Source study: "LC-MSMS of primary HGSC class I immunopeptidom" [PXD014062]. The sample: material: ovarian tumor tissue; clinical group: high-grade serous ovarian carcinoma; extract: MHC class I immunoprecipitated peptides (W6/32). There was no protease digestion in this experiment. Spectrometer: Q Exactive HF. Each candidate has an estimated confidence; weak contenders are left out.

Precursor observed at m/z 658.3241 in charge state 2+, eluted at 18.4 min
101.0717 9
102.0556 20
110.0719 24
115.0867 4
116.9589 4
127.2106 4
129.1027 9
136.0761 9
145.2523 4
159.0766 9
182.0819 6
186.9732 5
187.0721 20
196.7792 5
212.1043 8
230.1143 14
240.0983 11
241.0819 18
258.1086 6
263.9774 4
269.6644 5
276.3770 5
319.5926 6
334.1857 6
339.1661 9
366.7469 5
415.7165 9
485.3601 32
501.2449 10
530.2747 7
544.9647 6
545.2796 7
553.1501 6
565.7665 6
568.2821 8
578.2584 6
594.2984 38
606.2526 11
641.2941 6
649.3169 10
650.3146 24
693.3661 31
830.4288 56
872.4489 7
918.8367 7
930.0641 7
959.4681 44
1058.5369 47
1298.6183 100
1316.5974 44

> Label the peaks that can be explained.
y6 (830.43), y8 (1058.54), y7 (959.47), y4 (594.30), y5 (693.37), immonium H (110.07), immonium E (102.06), b2-17 (241.08), a2 (230.11), b5-17 (606.25), b2-18 (240.10), precursor-18^2+ (649.32), b3-18 (339.17), a1 (101.07), immonium Y (136.08), y6^2+ (415.72), y1 (182.08), b2 (258.11)

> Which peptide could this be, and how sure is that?
#1 QEVEHVRQQY, very strong

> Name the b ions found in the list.
b2.

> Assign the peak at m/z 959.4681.
m/z 959.4681 is labelled y7, which refers to the last 7 residues (EHVRQQY), charge 1+.

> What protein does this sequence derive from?
Cingulin (CGN, Q9P2M7), residues 513 to 522.

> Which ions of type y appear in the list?
y1, y4, y5, y6, y7 and y8.